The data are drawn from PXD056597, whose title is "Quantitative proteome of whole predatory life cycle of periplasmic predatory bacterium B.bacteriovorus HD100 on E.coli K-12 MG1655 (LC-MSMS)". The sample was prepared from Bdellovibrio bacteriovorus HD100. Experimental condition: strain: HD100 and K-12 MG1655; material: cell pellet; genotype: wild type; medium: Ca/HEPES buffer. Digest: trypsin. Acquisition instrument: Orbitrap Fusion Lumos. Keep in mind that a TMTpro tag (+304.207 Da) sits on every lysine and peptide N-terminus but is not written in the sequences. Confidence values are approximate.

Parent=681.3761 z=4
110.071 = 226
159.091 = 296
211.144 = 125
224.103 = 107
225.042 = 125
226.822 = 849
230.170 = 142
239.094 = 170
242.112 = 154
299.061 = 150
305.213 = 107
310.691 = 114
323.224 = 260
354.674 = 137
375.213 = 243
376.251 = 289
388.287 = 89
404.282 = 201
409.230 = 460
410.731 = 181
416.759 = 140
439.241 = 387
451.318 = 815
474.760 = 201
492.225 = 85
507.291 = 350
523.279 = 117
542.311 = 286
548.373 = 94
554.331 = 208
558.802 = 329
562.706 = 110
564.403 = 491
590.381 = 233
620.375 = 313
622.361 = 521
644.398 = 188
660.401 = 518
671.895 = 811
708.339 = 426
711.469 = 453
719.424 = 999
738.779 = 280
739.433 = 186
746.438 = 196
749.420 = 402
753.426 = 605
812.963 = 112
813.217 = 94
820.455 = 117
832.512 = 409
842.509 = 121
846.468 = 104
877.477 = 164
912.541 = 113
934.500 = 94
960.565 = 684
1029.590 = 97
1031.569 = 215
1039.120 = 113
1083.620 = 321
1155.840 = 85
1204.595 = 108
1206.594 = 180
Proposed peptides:
1. KETFEVYWPLLPSDPHR: fairly confident
Modifications: only the fixed ones
Calculated mass: 2721.4776 Da
Error: -0.8 ppm
Matched intensity: 23%
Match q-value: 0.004
Protein: Putative helicase/SNF2 family domain protein (Bd1666, Q6MMG5)
Protein's organism: Bdellovibrio bacteriovorus
Peak annotations:
- 409.23: y3
- 708.34: y6
- 354.67: y6++
- 934.50: y8
- 1031.57: y9
- 622.36: b5++
- 671.90: b6++
- 753.43: b7++
- 846.47: b8++
- 110.07: H immonium
- 159.09: W immonium
- 305.21: cleaved tag
Probable second peptide in the scan: VSVEIQPGSMFLK (3+, m/z 681.73): y1 451.32, y2 564.40, b3 590.38, y3 711.47, b4 719.42, b5 832.51, y4 842.51, b6 960.57, y7 1083.62